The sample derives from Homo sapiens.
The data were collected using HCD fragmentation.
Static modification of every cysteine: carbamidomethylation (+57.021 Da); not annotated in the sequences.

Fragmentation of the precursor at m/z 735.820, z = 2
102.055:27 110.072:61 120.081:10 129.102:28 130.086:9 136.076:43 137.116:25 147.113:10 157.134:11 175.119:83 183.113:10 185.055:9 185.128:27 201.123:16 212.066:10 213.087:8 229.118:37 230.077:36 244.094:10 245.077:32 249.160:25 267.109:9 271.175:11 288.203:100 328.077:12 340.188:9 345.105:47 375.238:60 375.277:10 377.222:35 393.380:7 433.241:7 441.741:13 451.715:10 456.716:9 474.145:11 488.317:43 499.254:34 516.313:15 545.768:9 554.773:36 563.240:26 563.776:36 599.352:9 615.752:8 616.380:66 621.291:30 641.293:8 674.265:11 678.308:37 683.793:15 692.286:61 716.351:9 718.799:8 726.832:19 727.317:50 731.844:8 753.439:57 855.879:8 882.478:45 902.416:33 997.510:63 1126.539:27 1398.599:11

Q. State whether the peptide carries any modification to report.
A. Modified: yes (deamidation on N5).

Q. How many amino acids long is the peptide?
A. 12 residues long.

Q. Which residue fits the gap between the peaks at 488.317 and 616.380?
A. The peaks are 128.063 apart, matching glutamine (Q) with residue mass 128.059.

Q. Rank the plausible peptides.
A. DNDEN[Deamidated]EHQLSLR
How sure: strong, 90%
Alternatives: none

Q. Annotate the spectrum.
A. 175.119 (y1); 288.203 (y2); 375.238 (y3); 488.317 (y4); 616.380 (y5); 753.439 (y6); 377.222 (y6^2); 882.478 (y7); 441.741 (y7^2); 997.510 (y8); 499.254 (y8^2); 1126.539 (y9); 563.776 (y9^2); 621.291 (y10^2); 678.308 (y11^2); 230.077 (b2); 345.105 (b3); 474.145 (b4); 271.175 (y2-17); 599.352 (y5-17); 554.773 (y9-18^2); 212.066 (b2-18); 328.077 (b3-17); 726.832 (prec-18^2); 727.317 (prec-17^2); 183.113 (internal LS-18); 201.123 (internal LS); 245.077 (internal DE); 267.109 (internal EH); 102.055 (immonium E); 110.072 (immonium H)

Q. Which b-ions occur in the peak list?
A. b2, b3 and b4.

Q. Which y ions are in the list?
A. y1, y2, y3, y4, y5, y6, y7, y8, y9, y10 and y11.

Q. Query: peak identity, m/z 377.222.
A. m/z 377.222 is labelled y6^2, which refers to the last 6 residues (HQLSLR), charge 2+.

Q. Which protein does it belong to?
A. Nucleophosmin (NPM1, P06748), residues 34 to 45.